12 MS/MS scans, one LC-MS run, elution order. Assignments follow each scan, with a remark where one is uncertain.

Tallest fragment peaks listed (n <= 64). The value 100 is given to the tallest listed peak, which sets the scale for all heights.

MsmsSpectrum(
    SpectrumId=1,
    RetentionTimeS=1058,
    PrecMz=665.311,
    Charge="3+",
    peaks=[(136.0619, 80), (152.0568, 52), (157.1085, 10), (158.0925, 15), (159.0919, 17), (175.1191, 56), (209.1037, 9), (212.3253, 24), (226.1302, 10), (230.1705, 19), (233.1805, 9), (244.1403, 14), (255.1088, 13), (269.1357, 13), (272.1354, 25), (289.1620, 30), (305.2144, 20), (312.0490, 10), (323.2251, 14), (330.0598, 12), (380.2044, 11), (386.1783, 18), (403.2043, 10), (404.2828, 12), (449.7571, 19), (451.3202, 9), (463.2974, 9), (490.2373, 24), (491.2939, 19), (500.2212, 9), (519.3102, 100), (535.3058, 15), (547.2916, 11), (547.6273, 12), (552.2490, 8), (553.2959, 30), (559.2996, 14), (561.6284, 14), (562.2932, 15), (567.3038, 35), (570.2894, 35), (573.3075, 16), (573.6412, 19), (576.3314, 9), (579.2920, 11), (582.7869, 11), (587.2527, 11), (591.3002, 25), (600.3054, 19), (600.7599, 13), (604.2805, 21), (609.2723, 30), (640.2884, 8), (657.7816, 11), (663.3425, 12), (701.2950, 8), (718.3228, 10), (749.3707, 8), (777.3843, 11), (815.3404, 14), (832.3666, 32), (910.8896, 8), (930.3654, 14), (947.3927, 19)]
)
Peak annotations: {"y1 +R": 175.1191, "y2 +N": 289.1620, "y3 +N": 403.2043, "y4 +S": 490.2373, "y5 +N": 604.2805, "y6 +N": 718.3228, "y7 +N": 832.3666, "y8 +D": 947.3927, "y9 2+ +R": 552.2490, "y10 2+ +N": 609.2723, "b1 +(tmtpro)-W": 491.2939, "b3 +GN(deam)": 663.3425, "b4 +N": 777.3843, "y1-H2O": 157.1085, "y1-NH3": 158.0925, "y2-NH3": 272.1354, "y3-NH3": 386.1783, "y5-NH3": 587.2527, "y6-NH3": 701.2950, "y7-NH3": 815.3404, "y8-NH3": 930.3654, "y10-NH3 2+": 600.7599, "y11-NH3 2+": 657.7816, "a1": 463.2974, "int N(deam)NNR": 500.2212, "immonium W": 159.0919, "intact tag": 305.2144}
Call: (tmtpro)-WGN(deam)NNRDNNNSNNR 0.80; alternatively (tmtpro)-WGNN(deam)NRDNNNSNNR 0.15
The peaks do not settle the modification site.
Measured neutral mass: 1992.911 Da

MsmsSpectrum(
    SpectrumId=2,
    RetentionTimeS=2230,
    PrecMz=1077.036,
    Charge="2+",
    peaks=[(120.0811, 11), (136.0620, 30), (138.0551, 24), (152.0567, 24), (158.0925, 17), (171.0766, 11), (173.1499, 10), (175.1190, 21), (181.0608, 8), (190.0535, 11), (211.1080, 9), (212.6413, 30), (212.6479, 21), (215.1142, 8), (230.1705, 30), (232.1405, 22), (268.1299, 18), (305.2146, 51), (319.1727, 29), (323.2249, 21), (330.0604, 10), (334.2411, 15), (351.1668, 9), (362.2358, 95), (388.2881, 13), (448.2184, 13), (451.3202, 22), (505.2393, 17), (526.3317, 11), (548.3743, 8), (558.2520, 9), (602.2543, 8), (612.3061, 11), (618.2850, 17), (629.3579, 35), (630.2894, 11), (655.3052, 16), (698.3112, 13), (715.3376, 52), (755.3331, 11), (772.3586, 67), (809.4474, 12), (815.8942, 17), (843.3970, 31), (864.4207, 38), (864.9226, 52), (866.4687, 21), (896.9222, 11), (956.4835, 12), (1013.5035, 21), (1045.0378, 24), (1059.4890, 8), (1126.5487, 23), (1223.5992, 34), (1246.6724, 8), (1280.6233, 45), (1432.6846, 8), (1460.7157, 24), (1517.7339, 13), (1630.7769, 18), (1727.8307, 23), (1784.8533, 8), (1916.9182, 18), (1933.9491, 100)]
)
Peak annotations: {"y1 +R": 175.1190, "y2 +G": 232.1405, "y3 +S": 319.1727, "y4 +E": 448.2184, "y5 +G": 505.2393, "y6 +P(ox)": 618.2850, "y7 +P": 715.3376, "y8 +G": 772.3586, "y9 +A": 843.3970, "y10 +L": 956.4835, "y11 +G": 1013.5035, "y12 +P(ox)": 1126.5487, "y13 +P": 1223.5992, "y13 2+": 612.3061, "y14 +G": 1280.6233, "b1 +(tmtpro)-G": 362.2358, "b4 +PP(ox)G": 629.3579, "y1-NH3": 158.0925, "y2-NH3": 215.1142, "y7-NH3": 698.3112, "y8-NH3": 755.3331, "y16-CH4SO": 1460.7157, "y17-CH4SO": 1517.7339, "y18-CH4SO": 1630.7769, "y19-CH4SO": 1727.8307, "b6-CH4SO": 809.4474, "b7-CH4SO": 866.4687, "b11-CH4SO": 1246.6724, "a1": 334.2411, "precursor-CH4SO 2+": 1045.0378, "int P(ox)G": 171.0766, "int PP(ox)": 211.1080, "int PP(ox)G": 268.1299, "intact tag": 305.2146}
Call: (tmtpro)-GPP(ox)GPM(ox)GPP(ox)GLAGPP(ox)GESGR 0.60; alternatively (tmtpro)-GPP(ox)GP(ox)MGPP(ox)GLAGPP(ox)GESGR 0.05; alternatively none of these 0.35
The peaks do not settle the modification site.
Measured neutral mass: 2152.057 Da

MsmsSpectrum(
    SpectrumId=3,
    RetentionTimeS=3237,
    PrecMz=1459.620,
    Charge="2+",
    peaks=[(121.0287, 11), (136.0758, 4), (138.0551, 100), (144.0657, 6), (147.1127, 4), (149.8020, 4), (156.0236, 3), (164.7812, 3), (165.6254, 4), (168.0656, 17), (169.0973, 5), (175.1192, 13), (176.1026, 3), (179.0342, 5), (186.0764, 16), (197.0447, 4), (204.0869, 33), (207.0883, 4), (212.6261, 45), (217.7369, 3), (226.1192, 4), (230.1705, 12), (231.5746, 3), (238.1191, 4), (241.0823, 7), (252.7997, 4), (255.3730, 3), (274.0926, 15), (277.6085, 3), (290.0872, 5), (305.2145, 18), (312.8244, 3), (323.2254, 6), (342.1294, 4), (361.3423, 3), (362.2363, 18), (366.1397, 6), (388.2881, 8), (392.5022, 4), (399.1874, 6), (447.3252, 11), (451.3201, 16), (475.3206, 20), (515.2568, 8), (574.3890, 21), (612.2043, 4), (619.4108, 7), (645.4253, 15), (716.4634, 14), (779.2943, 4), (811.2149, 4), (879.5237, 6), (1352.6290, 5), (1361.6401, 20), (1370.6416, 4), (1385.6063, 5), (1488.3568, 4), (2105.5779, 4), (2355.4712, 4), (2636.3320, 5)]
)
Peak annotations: {"y1 +R": 175.1192, "y5": 515.2568, "b1 +(tmtpro)-G": 362.2363, "b2 +L": 475.3206, "b3 +V": 574.3890, "b4 +A": 645.4253, "b5 +A": 716.4634, "b6 +Y": 879.5237, "y12-NH3": 1385.6063, "a2": 447.3252, "immonium Y": 136.0758, "intact tag": 305.2145}
Call: (tmtpro)-GLVAAYS(ph)GES(ph)DSEEEQERGGPER at M+2 0.70; alternatively (tmtpro)-GLVAAYS(ph)GESDS(ph)EEEQERGGPER at M+2 0.10; alternatively (tmtpro)-GLVAAYSGES(ph)DS(ph)EEEQERGGPER at M+2 0.05
The peaks do not settle the modification site.
Measured neutral mass: 2917.225 Da (M+2 peak)

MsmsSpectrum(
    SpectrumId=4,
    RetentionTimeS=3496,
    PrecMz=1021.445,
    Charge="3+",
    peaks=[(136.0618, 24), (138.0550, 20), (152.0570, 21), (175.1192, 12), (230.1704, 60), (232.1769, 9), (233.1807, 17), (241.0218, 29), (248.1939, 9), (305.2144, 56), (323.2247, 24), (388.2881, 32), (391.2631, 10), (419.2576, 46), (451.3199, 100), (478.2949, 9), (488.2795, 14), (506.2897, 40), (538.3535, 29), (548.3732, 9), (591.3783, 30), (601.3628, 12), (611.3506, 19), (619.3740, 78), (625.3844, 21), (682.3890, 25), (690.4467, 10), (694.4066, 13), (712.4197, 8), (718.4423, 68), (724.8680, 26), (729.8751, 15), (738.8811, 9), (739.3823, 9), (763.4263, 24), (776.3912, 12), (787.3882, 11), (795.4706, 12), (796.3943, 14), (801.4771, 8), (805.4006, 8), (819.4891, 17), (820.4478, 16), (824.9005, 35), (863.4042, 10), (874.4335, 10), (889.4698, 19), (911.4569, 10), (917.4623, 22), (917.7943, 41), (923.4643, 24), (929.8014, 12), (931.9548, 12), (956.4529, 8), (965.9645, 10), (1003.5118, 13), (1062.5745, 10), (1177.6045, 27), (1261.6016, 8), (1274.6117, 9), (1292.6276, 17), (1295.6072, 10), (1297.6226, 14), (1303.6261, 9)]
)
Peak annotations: {"y1 +K(tmtpro)": 451.3199, "y2 +S": 538.3535, "y3 +S": 625.3844, "y4 +S": 712.4197, "b1 +(tmtpro)-N": 419.2576, "b2 +S": 506.2897, "b3 +L": 619.3740, "b4 +V": 718.4423, "b5 +T": 819.4891, "b8 +GGE": 1062.5745, "b9 +D": 1177.6045, "b10 +D": 1292.6276, "b11 2+ +R": 724.8680, "y4-H2O": 694.4066, "b2-H2O": 488.2795, "b3-H2O": 601.3628, "b5-H2O": 801.4771, "b10-H2O": 1274.6117, "b13-H3PO4 2+": 824.9005, "b14-H3PO4 2+": 874.4335, "a1": 391.2631, "a2": 478.2949, "a3": 591.3783, "a4": 690.4467, "intact tag": 305.2144}
Call: (tmtpro)-NSLVTGGEDDRMS(ph)VNS(ph)GS(ph)SSSK(tmtpro) 0.55; alternatively (tmtpro)-NSLVTGGEDDRMS(ph)VNS(ph)GSS(ph)SSK(tmtpro) 0.20; alternatively (tmtpro)-NSLVTGGEDDRMS(ph)VNSGS(ph)S(ph)SSK(tmtpro) 0.20
The peaks do not settle the modification site.
Measured neutral mass: 3061.313 Da

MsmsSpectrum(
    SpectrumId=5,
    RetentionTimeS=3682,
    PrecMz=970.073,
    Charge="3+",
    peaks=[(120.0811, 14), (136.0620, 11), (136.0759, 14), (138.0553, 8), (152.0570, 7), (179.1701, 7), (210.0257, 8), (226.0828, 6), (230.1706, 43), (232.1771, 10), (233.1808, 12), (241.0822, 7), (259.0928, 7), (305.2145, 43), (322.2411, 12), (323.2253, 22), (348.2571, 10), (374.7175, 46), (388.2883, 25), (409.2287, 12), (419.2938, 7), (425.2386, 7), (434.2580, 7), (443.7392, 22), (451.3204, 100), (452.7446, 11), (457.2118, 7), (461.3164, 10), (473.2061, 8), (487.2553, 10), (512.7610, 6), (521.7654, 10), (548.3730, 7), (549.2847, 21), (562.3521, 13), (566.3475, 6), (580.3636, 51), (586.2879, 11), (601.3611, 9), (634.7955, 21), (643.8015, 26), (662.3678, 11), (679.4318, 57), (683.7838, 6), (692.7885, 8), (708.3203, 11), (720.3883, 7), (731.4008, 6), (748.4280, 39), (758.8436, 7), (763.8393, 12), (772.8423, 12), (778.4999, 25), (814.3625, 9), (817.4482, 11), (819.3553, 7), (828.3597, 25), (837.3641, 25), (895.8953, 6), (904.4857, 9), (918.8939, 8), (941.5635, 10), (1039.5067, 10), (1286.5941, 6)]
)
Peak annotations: {"y1 +K(tmtpro)": 451.3204, "y2 +E": 580.3636, "y3 +V": 679.4318, "y4 +V": 778.4999, "y5 +Y": 941.5635, "b1 +(tmtpro)-R": 461.3164, "b4 +TAD": 748.4280, "b4 2+": 374.7175, "y2-H2O": 562.3521, "b4-NH3": 731.4008, "b5-H3PO4": 817.4482, "b5-H3PO4 2+": 409.2287, "b6-H3PO4": 904.4857, "b6-H3PO4 2+": 452.7446, "int EE-H2O": 241.0822, "int EE": 259.0928, "immonium Y": 136.0759, "intact tag": 305.2145}
Call: (tmtpro)-RTADS(ph)SS(ph)S(ph)EDEEEYVVEK(tmtpro) 0.80; alternatively (tmtpro)-RTADSS(ph)S(ph)S(ph)EDEEEYVVEK(tmtpro) 0.10; alternatively none of these 0.10
The peaks do not settle the modification site.
Measured neutral mass: 2907.197 Da

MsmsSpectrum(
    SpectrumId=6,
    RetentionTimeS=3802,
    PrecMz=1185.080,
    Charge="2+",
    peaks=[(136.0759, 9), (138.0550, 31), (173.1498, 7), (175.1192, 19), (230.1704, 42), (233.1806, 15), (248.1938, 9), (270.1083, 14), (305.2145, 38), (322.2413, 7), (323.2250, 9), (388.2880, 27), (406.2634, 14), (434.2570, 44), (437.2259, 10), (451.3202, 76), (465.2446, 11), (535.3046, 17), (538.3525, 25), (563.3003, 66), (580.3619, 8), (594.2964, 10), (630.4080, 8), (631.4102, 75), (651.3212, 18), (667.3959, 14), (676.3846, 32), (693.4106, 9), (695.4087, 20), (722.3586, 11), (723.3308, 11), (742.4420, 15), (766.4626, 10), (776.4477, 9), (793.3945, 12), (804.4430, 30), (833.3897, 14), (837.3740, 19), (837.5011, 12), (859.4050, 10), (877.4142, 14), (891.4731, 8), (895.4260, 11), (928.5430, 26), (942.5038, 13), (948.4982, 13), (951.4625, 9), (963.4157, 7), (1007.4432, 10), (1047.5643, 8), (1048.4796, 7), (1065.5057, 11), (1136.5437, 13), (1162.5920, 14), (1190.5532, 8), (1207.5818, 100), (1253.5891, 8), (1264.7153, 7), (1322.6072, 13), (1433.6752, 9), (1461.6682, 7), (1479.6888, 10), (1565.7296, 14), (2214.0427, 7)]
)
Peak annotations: {"y1 +K(tmtpro)": 451.3202, "y2 +S": 538.3525, "y3 +E": 667.3959, "y4 +V": 766.4626, "y5 +A": 837.5011, "b1 +(tmtpro)-C(cam)": 465.2446, "b3 +EE": 723.3308, "b4 +N": 837.3740, "b6-H3PO4": 1007.4432, "intact tag": 305.2145}
Call: (tmtpro)-C(cam)EENTS(ph)PTLDAVESK(tmtpro) at M+1 0.60; alternatively (tmtpro)-C(cam)EENT(ph)SPTLDAVESK(tmtpro) at M+1 0.25; alternatively none of these 0.15
The peaks do not settle the modification site.
Measured neutral mass: 2368.145 Da (M+1 peak)

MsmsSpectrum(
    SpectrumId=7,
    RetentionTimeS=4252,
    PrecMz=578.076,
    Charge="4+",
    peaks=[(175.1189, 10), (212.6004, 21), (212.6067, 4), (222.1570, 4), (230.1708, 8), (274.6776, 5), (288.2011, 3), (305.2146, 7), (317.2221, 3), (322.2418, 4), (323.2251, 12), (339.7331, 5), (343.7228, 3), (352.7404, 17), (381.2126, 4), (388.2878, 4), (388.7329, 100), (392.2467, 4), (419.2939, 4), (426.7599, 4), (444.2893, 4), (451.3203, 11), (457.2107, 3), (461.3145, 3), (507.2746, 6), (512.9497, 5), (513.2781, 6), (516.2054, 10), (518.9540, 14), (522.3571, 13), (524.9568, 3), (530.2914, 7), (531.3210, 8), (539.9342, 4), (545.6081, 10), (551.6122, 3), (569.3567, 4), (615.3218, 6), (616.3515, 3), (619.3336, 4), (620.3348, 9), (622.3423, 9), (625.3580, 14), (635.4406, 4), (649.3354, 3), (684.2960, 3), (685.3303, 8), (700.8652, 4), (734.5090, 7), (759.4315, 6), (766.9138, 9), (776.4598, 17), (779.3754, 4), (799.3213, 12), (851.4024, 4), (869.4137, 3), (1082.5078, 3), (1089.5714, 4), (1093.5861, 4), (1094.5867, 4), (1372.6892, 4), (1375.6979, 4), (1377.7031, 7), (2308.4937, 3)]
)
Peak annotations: {"y1 +K(tmtpro)": 451.3203, "y2 +A": 522.3571, "y3 +L": 635.4406, "y4 +V": 734.5090, "y8 2+": 625.3580, "y11 2+ +PAD": 766.9138, "b1 +(tmtpro)-R": 461.3145, "b2 2+ +S": 274.6776, "b4 +LD": 776.4598, "b4 2+": 388.7329, "b7 2+ +PAD": 530.2914, "y8-H2O 2+": 616.3515, "b2-NH3": 531.3210, "b4-NH3": 759.4315, "b11-NH3 2+": 779.3754, "int DERD": 516.2054, "int PADERD": 684.2960, "intact tag": 305.2146}
Call: (tmtpro)-RSLDPADERDDVLAK(tmtpro) at M+1 0.99
Backbone bonds with an ion: 8 of 14
Measured neutral mass: 2308.275 Da (M+1 peak)
Order taken from the database: L3-D4, P5-D7, E8-D11

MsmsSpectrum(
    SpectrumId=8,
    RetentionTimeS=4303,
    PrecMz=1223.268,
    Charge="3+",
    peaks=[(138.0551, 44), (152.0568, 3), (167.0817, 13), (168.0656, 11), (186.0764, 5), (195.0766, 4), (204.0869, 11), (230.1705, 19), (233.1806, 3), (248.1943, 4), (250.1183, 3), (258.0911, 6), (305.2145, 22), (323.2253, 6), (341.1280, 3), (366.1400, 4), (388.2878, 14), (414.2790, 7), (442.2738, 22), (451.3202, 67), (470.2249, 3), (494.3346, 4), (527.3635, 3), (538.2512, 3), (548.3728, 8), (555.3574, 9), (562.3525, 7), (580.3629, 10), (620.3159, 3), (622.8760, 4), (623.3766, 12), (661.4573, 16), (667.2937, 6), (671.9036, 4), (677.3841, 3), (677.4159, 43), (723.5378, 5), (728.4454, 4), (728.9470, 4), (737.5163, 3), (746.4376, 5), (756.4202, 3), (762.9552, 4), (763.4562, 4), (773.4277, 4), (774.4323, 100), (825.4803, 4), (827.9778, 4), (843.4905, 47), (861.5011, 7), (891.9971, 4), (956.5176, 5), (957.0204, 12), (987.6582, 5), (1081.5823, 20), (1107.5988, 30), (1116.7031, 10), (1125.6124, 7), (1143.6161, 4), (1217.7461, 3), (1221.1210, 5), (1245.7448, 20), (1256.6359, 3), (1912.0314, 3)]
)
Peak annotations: {"y1 +K(tmtpro)": 451.3202, "y2 +E": 580.3629, "y3 +P": 677.4159, "b1 +(tmtpro)-H": 442.2738, "b2 +I": 555.3574, "b3 +K(tmtpro)": 987.6582, "b3 2+": 494.3346, "b4 +E": 1116.7031, "b5 +E": 1245.7448, "b5 2+": 623.3766, "b6 2+ +P": 671.9036, "b7 2+ +L": 728.4454, "y2-H2O": 562.3525, "y4-H3PO4": 746.4376, "y5-H3PO4": 843.4905, "b8-H3PO4 2+": 762.9552, "b10-H3PO4 2+": 891.9971, "b11-H3PO4": 1912.0314, "b11-H3PO4 2+": 956.5176, "a1": 414.2790, "a2": 527.3635, "a5": 1217.7461, "intact tag": 305.2145, "b7 2+ isotope": 728.9470, "b8-H3PO4 2+ isotope": 763.4562, "b11-H3PO4 2+ isotope": 957.0204}
Call: (tmtpro)-HIK(tmtpro)EEPLS(ph)EEEPC(cam)TSTAVPS(ph)PEK(tmtpro) at M+1 0.90
Backbone bonds with an ion: 10 of 22
Measured neutral mass: 3666.782 Da (M+1 peak)
Order taken from the database: S8-S20

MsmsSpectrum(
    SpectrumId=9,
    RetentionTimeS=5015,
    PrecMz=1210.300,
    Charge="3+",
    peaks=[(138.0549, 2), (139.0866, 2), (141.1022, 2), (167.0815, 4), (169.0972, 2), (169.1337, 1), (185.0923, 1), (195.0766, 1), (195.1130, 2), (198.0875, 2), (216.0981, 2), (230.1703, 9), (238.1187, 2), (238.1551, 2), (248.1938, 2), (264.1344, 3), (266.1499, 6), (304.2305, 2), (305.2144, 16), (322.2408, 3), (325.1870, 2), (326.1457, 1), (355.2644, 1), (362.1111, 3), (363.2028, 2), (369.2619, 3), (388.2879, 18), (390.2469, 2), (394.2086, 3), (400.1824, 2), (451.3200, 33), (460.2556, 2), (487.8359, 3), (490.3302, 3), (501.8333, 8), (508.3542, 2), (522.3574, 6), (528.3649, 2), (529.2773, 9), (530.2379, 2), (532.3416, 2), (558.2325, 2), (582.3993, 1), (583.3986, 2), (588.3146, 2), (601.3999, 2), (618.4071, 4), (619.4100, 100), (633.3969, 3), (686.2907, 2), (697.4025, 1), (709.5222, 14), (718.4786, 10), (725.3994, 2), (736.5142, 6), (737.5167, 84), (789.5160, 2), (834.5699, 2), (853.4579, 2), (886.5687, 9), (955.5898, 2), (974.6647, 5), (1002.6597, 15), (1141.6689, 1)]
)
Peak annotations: {"y1 +K(tmtpro)": 451.3200, "y2 +A": 522.3574, "y3 +P": 619.4100, "y4 +V": 718.4786, "y5 +A": 789.5160, "y6 +P": 886.5687, "b1 +(tmtpro)-K(tmtpro)": 737.5167, "b1 2+": 369.2619, "b2 +P": 834.5699, "b4 +PA": 1002.6597, "b4 2+": 501.8333, "y3-H2O": 601.3999, "y7-H3PO4": 955.5898, "y8-H3PO4": 1141.6689, "b7-H3PO4 2+": 633.3969, "a1": 709.5222, "a4": 974.6647, "int PA-CO": 141.1022, "int SP-H2O": 167.0815, "int PA": 169.0972, "int SP": 185.0923, "int PP": 195.1130, "int QS-H2O": 198.0875, "int QS": 216.0981, "int PPA": 266.1499, "int PVQ": 325.1870, "int PPS(ph)": 362.1111, "int PPAP": 363.2028, "int SQSP": 400.1824, "int PPAPP": 460.2556, "int PPS(ph)PV": 558.2325, "int PPS(ph)PVQ": 686.2907, "intact tag": 305.2144}
Call: (tmtpro)-K(tmtpro)PPAPPS(ph)PVQSQSPSTNWS(ph)PAVPAK(tmtpro) at M+1 0.75; alternatively (tmtpro)-K(tmtpro)PPAPPSPVQSQS(ph)PSTNWS(ph)PAVPAK(tmtpro) at M+1 0.10; alternatively none of these 0.15
The peaks do not settle the modification site.
Measured neutral mass: 3627.878 Da (M+1 peak)

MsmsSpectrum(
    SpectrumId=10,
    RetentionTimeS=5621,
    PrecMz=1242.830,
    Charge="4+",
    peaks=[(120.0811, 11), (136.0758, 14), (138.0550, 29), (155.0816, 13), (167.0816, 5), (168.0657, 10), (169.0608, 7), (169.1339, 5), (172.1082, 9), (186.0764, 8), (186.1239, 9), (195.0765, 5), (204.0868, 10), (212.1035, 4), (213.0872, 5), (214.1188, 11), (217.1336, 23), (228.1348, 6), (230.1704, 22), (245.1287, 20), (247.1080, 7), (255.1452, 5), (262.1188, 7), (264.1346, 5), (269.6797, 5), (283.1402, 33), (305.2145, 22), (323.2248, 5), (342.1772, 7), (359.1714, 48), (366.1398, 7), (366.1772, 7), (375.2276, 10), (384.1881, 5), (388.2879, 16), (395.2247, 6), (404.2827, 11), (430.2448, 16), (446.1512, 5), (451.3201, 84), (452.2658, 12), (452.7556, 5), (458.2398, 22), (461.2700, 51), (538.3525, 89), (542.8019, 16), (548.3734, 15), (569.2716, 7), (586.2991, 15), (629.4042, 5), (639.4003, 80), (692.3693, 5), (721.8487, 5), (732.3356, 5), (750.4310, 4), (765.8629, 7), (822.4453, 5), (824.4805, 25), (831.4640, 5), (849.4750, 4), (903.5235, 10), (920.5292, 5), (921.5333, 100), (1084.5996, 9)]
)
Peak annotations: {"y1 +K(tmtpro)": 451.3201, "y2 +S": 538.3525, "y2 2+": 269.6797, "y3 +T": 639.4003, "y5 +GQ": 824.4805, "y6 +P": 921.5333, "y6 2+": 461.2700, "y7 +Y": 1084.5996, "y7 2+": 542.8019, "b1 +(tmtpro)-V": 404.2827, "b5": 849.4750, "y4-NH3": 750.4310, "y4-H2O 2+": 375.2276, "y6-H2O": 903.5235, "y6-H2O 2+": 452.2658, "y6-NH3 2+": 452.7556, "b3-H2O": 629.4042, "b5-H2O": 831.4640, "int PG": 155.0816, "int NV-CO": 186.1239, "int NV": 214.1188, "int PF-CO": 217.1336, "int VQ": 228.1348, "int PF": 245.1287, "int FN": 262.1188, "int PGQ": 283.1402, "int NVQ": 342.1772, "int PFN": 359.1714, "int PGQT": 384.1881, "int PFNV": 458.2398, "int PFNVQ": 586.2991, "immonium F": 120.0811, "immonium Y": 136.0758, "intact tag": 305.2145}
Call: (tmtpro)-VRSSDM(ox)DQQDDMLSGMENSNVS(ph)ENDIPFNVQYPGQTSK(tmtpro) at M+1 0.15; alternatively (tmtpro)-VRSSDM(ox)DQQDDMLSGMENS(ph)NVSENDIPFNVQYPGQTSK(tmtpro) at M+1 0.15; alternatively (tmtpro)-VRSSDM(ox)DQQDDMLS(ph)GMENSNVSENDIPFNVQYPGQTSK(tmtpro) at M+1 0.10; alternatively (tmtpro)-VRSSDMDQQDDM(ox)LS(ph)GMENSNVSENDIPFNVQYPGQTSK(tmtpro) at M+1 0.05; alternatively none of these 0.55
The peaks do not settle the modification site.
Measured neutral mass: 4967.291 Da (M+1 peak)

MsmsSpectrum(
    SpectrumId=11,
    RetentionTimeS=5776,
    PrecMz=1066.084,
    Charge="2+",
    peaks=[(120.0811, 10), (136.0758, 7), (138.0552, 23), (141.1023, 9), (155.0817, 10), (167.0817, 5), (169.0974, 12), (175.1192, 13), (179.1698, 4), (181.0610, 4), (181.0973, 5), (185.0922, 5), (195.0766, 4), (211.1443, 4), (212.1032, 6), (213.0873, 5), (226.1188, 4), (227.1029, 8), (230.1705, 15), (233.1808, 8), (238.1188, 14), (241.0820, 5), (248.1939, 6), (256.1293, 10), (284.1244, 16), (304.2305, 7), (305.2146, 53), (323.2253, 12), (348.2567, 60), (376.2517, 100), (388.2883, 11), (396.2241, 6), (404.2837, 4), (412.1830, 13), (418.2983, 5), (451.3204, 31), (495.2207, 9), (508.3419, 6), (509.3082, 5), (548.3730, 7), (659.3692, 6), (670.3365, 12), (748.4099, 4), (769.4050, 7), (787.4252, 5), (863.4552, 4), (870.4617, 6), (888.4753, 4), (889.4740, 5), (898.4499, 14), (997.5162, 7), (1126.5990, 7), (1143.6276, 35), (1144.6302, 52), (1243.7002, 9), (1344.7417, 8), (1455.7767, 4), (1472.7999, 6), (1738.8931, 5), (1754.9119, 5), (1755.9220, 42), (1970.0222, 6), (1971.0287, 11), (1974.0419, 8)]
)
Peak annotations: {"y1 +R": 175.1192, "y6": 748.4099, "y10": 1144.6302, "y11 +V": 1243.7002, "y12 +T": 1344.7417, "y13 +Q": 1472.7999, "y16 +PGE": 1755.9220, "b1 +(tmtpro)-A": 376.2517, "b4 +PGE": 659.3692, "b5 +Q": 787.4252, "b6 +T": 888.4753, "y13-NH3": 1455.7767, "y16-NH3": 1738.8931, "b5-H2O": 769.4050, "b6-H2O": 870.4617, "a1": 348.2567, "int PA-CO": 141.1023, "int PG": 155.0817, "int PA": 169.0974, "int PGE": 284.1244, "int PGEQ": 412.1830, "immonium F": 120.0811, "intact tag": 305.2146}
Call: (tmtpro)-APGEQTVPALN(deam)LQNAFR 0.50; alternatively none of these 0.50
Measured neutral mass: 2130.153 Da

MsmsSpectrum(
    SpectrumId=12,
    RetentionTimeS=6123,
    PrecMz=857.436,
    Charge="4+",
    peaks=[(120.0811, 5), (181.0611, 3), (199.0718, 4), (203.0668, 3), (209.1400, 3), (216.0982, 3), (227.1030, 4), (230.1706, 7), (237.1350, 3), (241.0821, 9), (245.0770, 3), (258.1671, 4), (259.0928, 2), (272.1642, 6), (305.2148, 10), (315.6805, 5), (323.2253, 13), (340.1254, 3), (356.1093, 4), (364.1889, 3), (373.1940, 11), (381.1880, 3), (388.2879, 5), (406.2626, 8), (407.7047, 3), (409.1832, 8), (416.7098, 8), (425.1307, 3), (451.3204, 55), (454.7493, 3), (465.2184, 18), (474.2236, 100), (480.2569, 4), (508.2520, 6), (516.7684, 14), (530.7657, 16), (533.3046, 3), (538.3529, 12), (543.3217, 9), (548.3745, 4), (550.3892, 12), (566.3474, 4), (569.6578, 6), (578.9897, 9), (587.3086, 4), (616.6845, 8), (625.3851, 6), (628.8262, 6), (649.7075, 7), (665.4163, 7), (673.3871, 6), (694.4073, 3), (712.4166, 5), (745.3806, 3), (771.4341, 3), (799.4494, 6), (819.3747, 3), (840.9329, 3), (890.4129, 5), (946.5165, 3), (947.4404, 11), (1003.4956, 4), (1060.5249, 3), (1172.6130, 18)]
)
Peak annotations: {"y1 +K(tmtpro)": 451.3204, "y2 +S": 538.3529, "y3 +S": 625.3851, "y4 +S": 712.4166, "y5 +S": 799.4494, "y6 +F": 946.5165, "y8 +PE": 1172.6130, "b1 +(tmtpro)-T": 406.2626, "b2 +H": 543.3217, "b2 2+": 272.1642, "b3 2+ +S": 315.6805, "b4 +D": 745.3806, "b4 2+": 373.1940, "b5 2+ +S": 416.7098, "b6 +D": 947.4404, "b6 2+": 474.2236, "b7 +I": 1060.5249, "b7 2+": 530.7657, "b8 2+ +L": 587.3086, "y4-H2O": 694.4073, "b4-H2O 2+": 364.1889, "b5-H2O 2+": 407.7047, "b6-H2O 2+": 465.2184, "b9-H2O 2+": 628.8262, "int SD": 203.0668, "int HV-CO": 209.1400, "int TN": 216.0982, "int PE": 227.1030, "int HV": 237.1350, "int ED": 245.0770, "int HSD": 340.1254, "int PSSH": 409.1832, "int PSSHV": 508.2520, "immonium F": 120.0811, "intact tag": 305.2148}
Call: (tmtpro)-THSDSDILTNIEDPSSHVPEFSSSSK(tmtpro) at M+2 0.98
Backbone bonds with an ion: 15 of 25
Measured neutral mass: 3425.715 Da (M+2 peak)
Order taken from the database: T9-V18, P19-E20

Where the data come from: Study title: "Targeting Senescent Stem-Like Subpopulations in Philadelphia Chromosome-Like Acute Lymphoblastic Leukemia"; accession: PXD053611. The sample under study is from Mus musculus. Conditions of this sample: run type: fraction series; material: leukemia cells from xenograft; health: CRLF2-rearranged Ph-like B-cell acute lymphoblastic leukemia; treatment: ruxolitinib in vivo; extract: TiO2 phosphopeptide enrichment; mixed channels: ruxolitinib 0, 3, 7, 28, 56 days in two xenograft models; fraction: 13. The digestion used trypsin. Measured on Q Exactive HF (HCD).